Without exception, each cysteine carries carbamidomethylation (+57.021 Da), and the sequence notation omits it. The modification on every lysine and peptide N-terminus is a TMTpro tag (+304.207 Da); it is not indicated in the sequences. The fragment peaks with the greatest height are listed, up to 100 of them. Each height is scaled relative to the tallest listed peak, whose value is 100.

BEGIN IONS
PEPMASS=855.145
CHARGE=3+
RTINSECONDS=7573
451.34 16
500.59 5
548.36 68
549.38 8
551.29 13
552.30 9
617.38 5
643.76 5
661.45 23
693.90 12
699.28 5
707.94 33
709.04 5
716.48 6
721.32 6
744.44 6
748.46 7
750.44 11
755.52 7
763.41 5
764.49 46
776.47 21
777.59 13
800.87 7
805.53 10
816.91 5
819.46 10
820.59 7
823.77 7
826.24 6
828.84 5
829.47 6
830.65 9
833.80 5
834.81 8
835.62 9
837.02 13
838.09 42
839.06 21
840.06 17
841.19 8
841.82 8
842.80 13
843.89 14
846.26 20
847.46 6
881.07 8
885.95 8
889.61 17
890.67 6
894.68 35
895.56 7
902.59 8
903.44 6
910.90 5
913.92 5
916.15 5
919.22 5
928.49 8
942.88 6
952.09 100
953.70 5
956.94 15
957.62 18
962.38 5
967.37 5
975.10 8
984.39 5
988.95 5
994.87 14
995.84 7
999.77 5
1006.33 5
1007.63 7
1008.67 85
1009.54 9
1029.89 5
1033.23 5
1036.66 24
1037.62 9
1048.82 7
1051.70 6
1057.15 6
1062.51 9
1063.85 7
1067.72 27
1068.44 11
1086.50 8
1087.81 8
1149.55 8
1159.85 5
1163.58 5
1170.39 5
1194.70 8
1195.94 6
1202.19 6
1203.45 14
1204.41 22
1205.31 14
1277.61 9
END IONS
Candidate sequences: {"SCPVVQSSQHLFLDLPK": "confident"}
Modified residues: only the fixed ones
Calculated monoisotopic mass: 2562.4125 Da
Bonds covered: 11 of 16
From protein: Methionine--tRNA ligase, cytoplasmic (MARS1, P56192)
Organism: Homo sapiens
Neutral mass: 2562.413 Da
Residues whose order the peaks leave open: C2-V4, V5-S7, H10-L11
Explained peaks: y1 451.34, y2 548.36, y2+i 549.38, y3 661.45, y9^2 or b10^2 707.94, b4 748.46, b11^2 764.49, y4 776.47, y4+i 777.59, a5 819.46, b12^2 838.09, y5 889.61, y5+i 890.67, b13^2 894.68, b14^2 952.09, b15^2 1008.67, y6 1036.66, y6+i 1037.62, b16^2 1057.15, b7 1062.51, y16^2 1086.50, b8 1149.55, b9 1277.61

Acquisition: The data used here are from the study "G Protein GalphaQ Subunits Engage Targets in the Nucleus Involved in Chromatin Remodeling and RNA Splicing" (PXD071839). Biological source: Homo sapiens. Recorded for this sample: strain: HEK293A; material: cells; extract: streptavidin pulldown of biotinylated proteins; multiplexed conditions: Galphaq(Q209L)-TurboID, Galphaq(wild type)-TurboID, TurboID-CaaX control. Proteolysis: trypsin. Fragmentation was carried out by CID, with Orbitrap Fusion as the instrument. Fragment masses are of low resolution, good to about 0.5 m/z.